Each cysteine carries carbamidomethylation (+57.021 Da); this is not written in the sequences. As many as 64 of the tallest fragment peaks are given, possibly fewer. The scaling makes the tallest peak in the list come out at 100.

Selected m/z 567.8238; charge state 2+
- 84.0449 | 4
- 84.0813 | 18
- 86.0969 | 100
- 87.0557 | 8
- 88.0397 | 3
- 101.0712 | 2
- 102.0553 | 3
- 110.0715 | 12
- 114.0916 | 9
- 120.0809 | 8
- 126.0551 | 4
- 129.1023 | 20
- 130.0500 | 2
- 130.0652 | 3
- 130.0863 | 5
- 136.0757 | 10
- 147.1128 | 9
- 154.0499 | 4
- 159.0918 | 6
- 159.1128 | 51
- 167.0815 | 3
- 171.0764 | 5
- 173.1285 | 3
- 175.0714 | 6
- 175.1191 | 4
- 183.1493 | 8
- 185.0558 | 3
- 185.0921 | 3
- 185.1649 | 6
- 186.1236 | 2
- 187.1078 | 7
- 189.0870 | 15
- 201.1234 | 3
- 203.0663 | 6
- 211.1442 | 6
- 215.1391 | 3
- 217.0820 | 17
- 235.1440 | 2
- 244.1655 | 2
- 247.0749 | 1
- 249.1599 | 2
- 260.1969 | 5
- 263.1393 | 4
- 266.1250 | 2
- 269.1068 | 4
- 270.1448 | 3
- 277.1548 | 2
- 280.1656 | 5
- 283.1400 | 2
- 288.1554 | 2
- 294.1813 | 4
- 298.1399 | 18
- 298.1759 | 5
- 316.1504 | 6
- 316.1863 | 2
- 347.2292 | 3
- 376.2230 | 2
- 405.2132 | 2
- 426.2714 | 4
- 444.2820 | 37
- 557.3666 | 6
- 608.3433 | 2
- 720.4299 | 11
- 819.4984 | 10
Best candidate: DSIVYLPSLK (high)
Elemental formula: C53H87N11O16 | Calculated mass: 1133.6332 Da | Intensity explained: 62% | Protein: Subtilisin-like protease 1 (SUB1, Q8I0V0) | Observed mass: 1133.633 Da | Order not fixed by the main ion series: D1-S2
Peak annotations:
- 84.08: Imm-K-NH3
- 86.10: Imm-L/I
- 88.04: a1
- 129.10: y1-H2O
- 130.09: y1-NH3
- 136.08: Imm-Y
- 147.11: y1
- 167.08: int. PS-H2O
- 173.13: int. SI-CO
- 175.07: a2
- 183.15: int. LP-CO
- 185.06: b2-H2O
- 185.09: int. PS
- 201.12: int. SI
- 203.07: b2
- 211.14: int. LP
- 235.14: int. VY-CO
- 249.16: int. YL-CO
- 260.20: y2
- 263.14: int. VY
- 277.15: int. YL
- 280.17: int. LPS-H2O
- 288.16: a3
- 298.14: b3-H2O
- 298.18: int. LPS
- 316.15: b3
- 347.23: y3
- 376.22: int. IVY
- 426.27: y4-H2O
- 444.28: y4
- 557.37: y5
- 720.43: y6
- 819.50: y7

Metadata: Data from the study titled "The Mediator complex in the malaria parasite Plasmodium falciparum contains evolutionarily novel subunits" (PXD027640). The analysed material came from Plasmodium falciparum 3D7. Co-immunoprecipitation of HA-tagged PfMed31 from P. falciparum 3D7 parasites; bound proteins analysed by LC-MS/MS on a Q Exactive. Recorded for this sample: strain: 3D7; genotype: PfMed31 HA-tagged; treatment: bait: PfMed31-HA. Proteins were digested with trypsin. Measured on Q Exactive.